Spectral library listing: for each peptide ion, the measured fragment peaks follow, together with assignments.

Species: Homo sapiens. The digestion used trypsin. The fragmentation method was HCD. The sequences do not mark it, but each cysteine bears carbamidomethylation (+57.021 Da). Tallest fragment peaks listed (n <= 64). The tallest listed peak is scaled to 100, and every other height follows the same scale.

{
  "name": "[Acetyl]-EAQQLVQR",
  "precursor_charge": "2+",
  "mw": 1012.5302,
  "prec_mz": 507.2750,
  "mzs": [120.081, 129.103, 130.087, 131.082, 136.076, 144.066, 147.113, 158.093, 159.077, 166.050, 172.061, 175.120, 183.078, 183.114, 197.093, 200.086, 200.104, 201.124, 211.108, 225.088, 226.120, 229.119, 239.115, 240.099, 242.151, 243.099, 257.126, 260.128, 268.142, 269.125, 286.152, 303.179, 310.178, 311.137, 328.159, 341.221, 353.185, 371.159, 377.225, 383.206, 385.222, 400.233, 402.249, 458.240, 499.218, 499.301, 515.333, 586.334, 598.835, 612.299, 614.324, 625.379, 626.366, 643.393, 651.283, 685.404, 715.375, 753.441, 754.425, 770.396, 771.459, 772.446, 784.474, 842.489],
  "intensities": [4, 25, 4, 10, 10, 24, 7, 8, 4, 8, 63, 73, 22, 12, 4, 4, 72, 25, 4, 16, 8, 13, 9, 9, 7, 17, 9, 6, 6, 4, 21, 55, 11, 13, 14, 7, 4, 4, 8, 12, 4, 28, 65, 4, 13, 17, 67, 39, 7, 9, 9, 22, 32, 100, 4, 28, 8, 5, 25, 4, 15, 8, 12, 17],
  "label": ["", "", "", "", "", "a1+", "", "y1-NH3+", "", "", "b1+", "y1+", "", "", "", "", "internal AQ", "", "", "b2-H2O+", "", "", "", "", "internal QL", "b2+", "internal QQ", "", "", "", "y2-NH3+", "y2+", "", "", "", "internal QLV", "", "b3+", "", "", "y3-NH3+", "", "y3+", "", "b4+", "", "y4+", "", "", "b5+", "", "", "y5-NH3+", "y5+", "", "", "", "", "y6-NH3+", "", "y6+", "", "", "y7+"]
}
Conf.: 99%